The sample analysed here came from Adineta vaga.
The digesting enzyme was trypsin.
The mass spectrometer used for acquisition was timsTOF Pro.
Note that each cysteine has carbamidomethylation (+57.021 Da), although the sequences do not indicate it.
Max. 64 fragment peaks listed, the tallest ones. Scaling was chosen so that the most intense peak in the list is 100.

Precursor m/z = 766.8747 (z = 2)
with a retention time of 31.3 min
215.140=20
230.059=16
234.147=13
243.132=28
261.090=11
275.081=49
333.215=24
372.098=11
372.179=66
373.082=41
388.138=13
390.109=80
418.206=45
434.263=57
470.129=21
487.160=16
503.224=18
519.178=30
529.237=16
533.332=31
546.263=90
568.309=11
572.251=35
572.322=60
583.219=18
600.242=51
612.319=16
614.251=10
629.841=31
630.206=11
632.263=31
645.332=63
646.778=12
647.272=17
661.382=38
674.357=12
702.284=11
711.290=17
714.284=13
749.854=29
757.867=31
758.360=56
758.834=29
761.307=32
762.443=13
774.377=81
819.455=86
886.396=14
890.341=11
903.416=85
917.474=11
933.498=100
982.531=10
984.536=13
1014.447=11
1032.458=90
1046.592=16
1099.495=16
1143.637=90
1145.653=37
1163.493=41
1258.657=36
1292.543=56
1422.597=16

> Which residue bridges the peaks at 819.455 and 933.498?
The spacing of 114.043 matches asparagine (N), whose residue mass is 114.043.

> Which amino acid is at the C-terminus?
K, that is, lysine.

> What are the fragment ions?
y2 234.147; y3 333.215; y4 434.263; y5 533.332; y6 661.382; y7 762.443; y8 819.455; y9 933.498; y10 1046.592; y11 1143.637; y11^2 572.322; y12 1258.657; y12^2 629.841; b2 275.081; b3 390.109; b4 487.160; b5 600.242; b6 714.284; b10 1099.495; b3-H2O 372.098; b3-NH3 373.082; b4-NH3 470.129; b5-NH3 583.219; a5 572.251; parent-H2O^2 757.867; parent-NH3^2 758.360

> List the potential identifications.
CNDPINGTQVTVSK
Posterior probability: 99%
Competing matches: n/a

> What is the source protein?
non-specific serine/threonine protein kinase (EDS130_LOCUS4074, A0A813RT56, Adineta ricciae), residues 1482 to 1495 (shared; other genes: 2).

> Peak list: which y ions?
y2, y3, y4, y5, y6, y7, y8, y9, y10, y11 and y12.

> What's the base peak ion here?
Assignment for m/z 933.498: y9, i.e. the last 9 residues (NGTQVTVSK), charge 1+.

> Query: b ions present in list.
b2, b3, b4, b5, b6 and b10.